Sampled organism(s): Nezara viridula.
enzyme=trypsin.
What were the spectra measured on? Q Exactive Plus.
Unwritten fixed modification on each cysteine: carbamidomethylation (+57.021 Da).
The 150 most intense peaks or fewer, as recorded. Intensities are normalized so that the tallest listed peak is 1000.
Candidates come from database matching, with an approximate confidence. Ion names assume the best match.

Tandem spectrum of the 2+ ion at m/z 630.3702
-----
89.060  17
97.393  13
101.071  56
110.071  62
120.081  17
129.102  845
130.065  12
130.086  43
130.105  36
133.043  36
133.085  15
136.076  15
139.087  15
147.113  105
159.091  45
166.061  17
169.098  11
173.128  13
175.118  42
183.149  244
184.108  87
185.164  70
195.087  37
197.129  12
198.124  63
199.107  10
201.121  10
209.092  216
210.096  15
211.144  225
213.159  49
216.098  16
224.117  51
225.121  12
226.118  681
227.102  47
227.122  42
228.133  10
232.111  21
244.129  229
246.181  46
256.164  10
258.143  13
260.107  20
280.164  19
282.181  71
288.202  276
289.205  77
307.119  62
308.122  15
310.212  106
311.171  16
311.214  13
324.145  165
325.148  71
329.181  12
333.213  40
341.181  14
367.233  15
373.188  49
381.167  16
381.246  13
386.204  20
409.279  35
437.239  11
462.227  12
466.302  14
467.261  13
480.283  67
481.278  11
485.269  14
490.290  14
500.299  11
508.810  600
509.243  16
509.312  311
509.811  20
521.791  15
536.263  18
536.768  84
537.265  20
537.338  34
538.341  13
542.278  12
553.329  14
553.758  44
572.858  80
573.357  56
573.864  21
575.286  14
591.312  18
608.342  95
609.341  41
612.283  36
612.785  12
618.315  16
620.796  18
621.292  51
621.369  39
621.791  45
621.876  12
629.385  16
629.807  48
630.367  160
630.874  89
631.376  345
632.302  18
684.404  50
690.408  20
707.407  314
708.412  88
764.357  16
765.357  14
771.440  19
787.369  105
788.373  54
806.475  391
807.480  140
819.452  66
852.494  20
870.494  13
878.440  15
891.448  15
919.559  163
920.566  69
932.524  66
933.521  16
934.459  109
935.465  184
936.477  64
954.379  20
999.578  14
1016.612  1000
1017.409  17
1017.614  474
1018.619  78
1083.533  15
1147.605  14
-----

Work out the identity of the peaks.
147.113 -> y_1 +K, 246.181 -> y_2 +V, 333.213 -> y_3 +S, 480.283 -> y_4 +F, 608.342 -> y_5 +Q, 707.407 -> y_6 +V, 806.475 -> y_7 +V, 919.559 -> y_8 +L, 1016.612 -> y_9 +P, 508.810 -> y_9++, 572.858 -> y_10++ +K, 244.129 -> b_2 +DK, 341.181 -> b_3 +P, 553.329 -> b_5 +LV, 129.102 -> y_1-H2O, 130.086 -> y_1-NH3, 591.312 -> y_5-NH3, 999.578 -> y_9-NH3, 500.299 -> y_9-NH3++, 226.118 -> b_2-H2O, 227.102 -> b_2-NH3, 437.239 -> b_4-NH3, 621.369 -> p-H2O++, 630.367 -> p++, 183.149 -> int. PL-CO, 185.164 -> int. LV-CO, 211.144 -> int. PL, 213.159 -> int. LV, 228.133 -> int. VQ, 310.212 -> int. PLV, 409.279 -> int. PLVV, 537.338 -> int. PLVVQ, 684.404 -> int. PLVVQF, 101.071 -> Imm-Q, 120.081 -> Imm-F, 130.105 -> y_1-H2O isotope, 227.122 -> b_2-H2O isotope, 311.214 -> int. PLV isotope, 509.312 -> y_9++ isotope, 509.811 -> y_9++ 2nd isotope, 538.341 -> int. PLVVQ isotope, 573.357 -> y_10++ isotope, 573.864 -> y_10++ 2nd isotope, 609.341 -> y_5 isotope, 621.876 -> p-H2O++ isotope, 630.874 -> p++ isotope, 708.412 -> y_6 isotope, 807.480 -> y_7 isotope, 920.566 -> y_8 isotope, 1017.614 -> y_9 isotope, 1018.619 -> y_9 2nd isotope

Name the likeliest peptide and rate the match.
1. DKPLVVQFSVK (confidence 0.99)

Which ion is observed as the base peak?
That peak, m/z 1016.612, is y_9: the last 9 residues (PLVVQFSVK), charge 1+.

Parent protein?
Calreticulin (NEZAVI_LOCUS5343, A0A9P0E6S3), residues 85 to 95.